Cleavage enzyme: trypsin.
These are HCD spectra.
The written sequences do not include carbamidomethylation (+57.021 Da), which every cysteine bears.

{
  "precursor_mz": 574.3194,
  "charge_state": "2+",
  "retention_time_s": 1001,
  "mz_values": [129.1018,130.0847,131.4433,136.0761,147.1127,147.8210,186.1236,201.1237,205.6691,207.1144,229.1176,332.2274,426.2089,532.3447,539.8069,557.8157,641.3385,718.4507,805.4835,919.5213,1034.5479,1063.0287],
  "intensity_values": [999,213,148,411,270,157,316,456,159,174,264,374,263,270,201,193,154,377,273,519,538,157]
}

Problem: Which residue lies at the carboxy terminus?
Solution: That is lysine (K).

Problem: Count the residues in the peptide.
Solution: It contains 11 residues.

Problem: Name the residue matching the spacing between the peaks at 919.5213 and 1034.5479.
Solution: Spacing 115.0266 -> aspartate (D), residue mass 115.0269.

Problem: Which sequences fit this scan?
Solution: IDNSSVSIGKK (0.99)

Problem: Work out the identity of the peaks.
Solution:
* 147.1127 = y1+
* 332.2274 = y3+
* 532.3447 = y5+
* 718.4507 = y7+
* 805.4835 = y8+
* 919.5213 = y9+
* 1034.5479 = y10+
* 229.1176 = b2+
* 129.1018 = y1-H2O+
* 130.0847 = y1-NH3+
* 201.1237 = a2+
* 186.1236 = int(GK)

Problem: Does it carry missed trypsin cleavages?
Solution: The number of missed sites is 1: after K10.